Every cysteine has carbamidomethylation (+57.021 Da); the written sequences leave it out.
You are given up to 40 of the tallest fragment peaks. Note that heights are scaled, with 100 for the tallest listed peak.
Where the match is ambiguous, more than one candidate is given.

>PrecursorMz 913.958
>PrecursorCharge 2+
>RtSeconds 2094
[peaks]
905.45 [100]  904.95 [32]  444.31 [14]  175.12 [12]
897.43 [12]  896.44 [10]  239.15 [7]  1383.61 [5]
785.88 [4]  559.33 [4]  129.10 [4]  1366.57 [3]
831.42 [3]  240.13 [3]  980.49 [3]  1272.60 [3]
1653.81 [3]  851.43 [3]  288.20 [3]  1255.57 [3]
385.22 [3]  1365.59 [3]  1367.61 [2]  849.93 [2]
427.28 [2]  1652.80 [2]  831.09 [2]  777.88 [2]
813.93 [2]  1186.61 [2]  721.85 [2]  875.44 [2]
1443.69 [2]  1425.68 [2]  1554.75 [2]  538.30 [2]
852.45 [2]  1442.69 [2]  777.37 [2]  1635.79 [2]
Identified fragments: {"175.12": "y1", "444.31": "y3", "559.33": "y4", "851.43": "y6", "980.49": "y7", "1272.60": "y9", "1442.69": "y11", "721.85": "y11^2", "785.88": "y12^2", "849.93": "y13^2", "385.22": "b3", "1383.61": "b11", "1652.80": "b13", "427.28": "y3-NH3", "1255.57": "y9-NH3", "1425.68": "y11-NH3", "777.37": "y12-NH3^2", "239.15": "b2-H2O", "240.13": "b2-NH3", "538.30": "b5-NH3", "1365.59": "b11-H2O", "1635.79": "b13-NH3", "904.95": "precursor-H2O^2", "905.45": "precursor-NH3^2", "777.88": "y12-NH3^2 isotope", "1443.69": "y11 isotope", "1653.81": "b13 isotope"}
Possible sequences:
1) QKQGIYEEYEDIRR	very strong, 99%
Modifications: none; Molecular formula: C79H123N23O27; Calculated monoisotopic mass: 1825.8959 Da; Cleavages seen: 9 of 13; Source protein: Tyrosine-protein phosphatase non-receptor type 9 (PTPN9, P43378); Protein positions: 299-312; Measured neutral mass: 1825.901 Da

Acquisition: The sample derives from Homo sapiens. enzyme=trypsin. The method of fragmentation was HCD.